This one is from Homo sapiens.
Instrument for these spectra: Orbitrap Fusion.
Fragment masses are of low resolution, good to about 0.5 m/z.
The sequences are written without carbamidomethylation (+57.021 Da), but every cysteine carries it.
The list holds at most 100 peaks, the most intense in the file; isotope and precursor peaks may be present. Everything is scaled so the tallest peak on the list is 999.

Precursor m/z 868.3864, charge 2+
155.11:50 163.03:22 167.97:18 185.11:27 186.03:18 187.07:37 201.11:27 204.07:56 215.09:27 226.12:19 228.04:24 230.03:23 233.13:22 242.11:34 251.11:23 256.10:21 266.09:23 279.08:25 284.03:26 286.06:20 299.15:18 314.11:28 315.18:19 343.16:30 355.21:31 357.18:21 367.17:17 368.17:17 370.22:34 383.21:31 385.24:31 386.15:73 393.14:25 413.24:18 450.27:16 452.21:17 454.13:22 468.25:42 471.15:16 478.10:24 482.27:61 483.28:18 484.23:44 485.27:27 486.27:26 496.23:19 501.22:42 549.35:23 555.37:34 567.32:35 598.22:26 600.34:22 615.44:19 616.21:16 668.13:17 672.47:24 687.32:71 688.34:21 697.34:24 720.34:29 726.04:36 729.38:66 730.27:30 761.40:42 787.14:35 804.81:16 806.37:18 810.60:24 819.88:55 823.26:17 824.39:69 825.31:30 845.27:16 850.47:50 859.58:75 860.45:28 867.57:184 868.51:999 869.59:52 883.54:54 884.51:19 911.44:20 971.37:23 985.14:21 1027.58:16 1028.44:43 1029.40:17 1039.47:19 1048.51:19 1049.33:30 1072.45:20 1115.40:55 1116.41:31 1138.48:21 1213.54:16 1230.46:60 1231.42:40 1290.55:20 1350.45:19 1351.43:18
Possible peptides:
- YDGGLDSGFHSVDSGSK[Label:13C(6)15N(2)]: firm
Mods: a heavy SILAC label on K17 | Theoretical neutral mass: 1734.7577 Da | Error: +0.3 ppm | Bonds covered: 14 of 16 | Protein: Leucine-rich repeat and calponin homology domain-containing protein 4 (LRCH4, O75427) | Order taken from the database: Y1-D2
Identified fragments:
* 859.58 = parent-H2O²⁺
* 386.15 = y4
* 687.32 = y7
* 824.39 = y8
* 729.38 = y15²⁺
* 1230.46 = y12
* 1115.40 = y11
* 155.11 = y1
* 1028.44 = y10
* 501.22 = y5
* 1231.42 = y12 13C
* 242.11 = y2
* 1116.41 = y11 13C
* 825.31 = y8 13C
* 1049.33 = b10
* 279.08 = b2
* 393.14 = b4
* 672.47 = y13²⁺
* 971.37 = y9
* 251.11 = a2
* 600.34 = y6
* 688.34 = y7 13C
* 1350.45 = b13
* 806.37 = y8-H2O
* 1351.43 = b13 13C
* 299.15 = y3
* 1029.40 = y10 13C
* 1213.54 = y12-NH3